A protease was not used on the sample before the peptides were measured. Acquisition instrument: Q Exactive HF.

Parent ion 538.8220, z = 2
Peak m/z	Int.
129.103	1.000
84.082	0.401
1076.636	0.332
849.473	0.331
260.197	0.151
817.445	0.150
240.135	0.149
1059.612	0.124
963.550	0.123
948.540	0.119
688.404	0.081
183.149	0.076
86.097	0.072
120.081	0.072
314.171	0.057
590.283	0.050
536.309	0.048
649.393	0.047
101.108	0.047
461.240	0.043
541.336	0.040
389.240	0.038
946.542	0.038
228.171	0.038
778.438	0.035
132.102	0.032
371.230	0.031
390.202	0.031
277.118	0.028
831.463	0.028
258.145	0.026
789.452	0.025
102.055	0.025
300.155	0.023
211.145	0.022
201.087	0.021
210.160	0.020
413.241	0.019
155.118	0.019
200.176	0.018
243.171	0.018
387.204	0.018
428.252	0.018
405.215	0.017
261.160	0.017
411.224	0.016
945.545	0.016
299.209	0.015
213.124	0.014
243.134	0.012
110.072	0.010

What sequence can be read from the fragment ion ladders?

Precursor m/z 538.8220 at 2+ works out to 1075.629 Da neutral mass.

y ladder, read from the C-terminal end, beginning with water plus a proton (19.018):
y1 132.102: +113.084 = L/I
y2 260.197: +128.095 = K
y3 389.240: +129.043 = E
y4 536.309: +147.069 = F
y5 649.393: +113.084 = L/I
y6 778.438: +129.045 = E
y7 849.473: +71.035 = A
y8 948.540: +99.067 = V
Intact peptide (MH+) less the final y ion: 128.10 = K

b series, reading in from the N-terminus, initial value a proton (1.007):
b2 228.171: +227.164 = a gap (could be K + V, in either order)
b3 299.209: +71.038 = A
b4 428.252: +129.043 = E
b5 541.336: +113.084 = L/I
b6 688.404: +147.068 = F
b7 817.445: +129.041 = E
b8 945.545: +128.100 = K
Step from the final b ion to the whole peptide (MH+ - H2O): 113.08 = L/I

KVAELFEKL is the matched peptide, and its calculated mass is 1075.628 Da. The ladders do not distinguish L from I.

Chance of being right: 99%
Interpreted peaks: immonium K-NH3 84.082, immonium L/I 86.097, a1 101.108, immonium E 102.055, immonium F 120.081, y1 132.102, a2 200.176, b2-H2O 210.160, b2-NH3 211.145, b2 228.171, y2-NH3 243.171, y2 260.197, b3 299.209, internal-VAE 300.155, internal-AEL 314.171, y3-H2O 371.230, internal-FEK-H2O 387.204, y3 389.240, internal-ELF 390.202, internal-FEK 405.215, b4-NH3 411.224, internal-VAEL 413.241, b4 428.252, internal-AELF 461.240, y4 536.309, b5 541.336, y5 649.393, b6 688.404, y6 778.438, a7 789.452, b7 817.445, y7-H2O 831.463, y7 849.473, b8 945.545, y8 948.540, parent 1076.636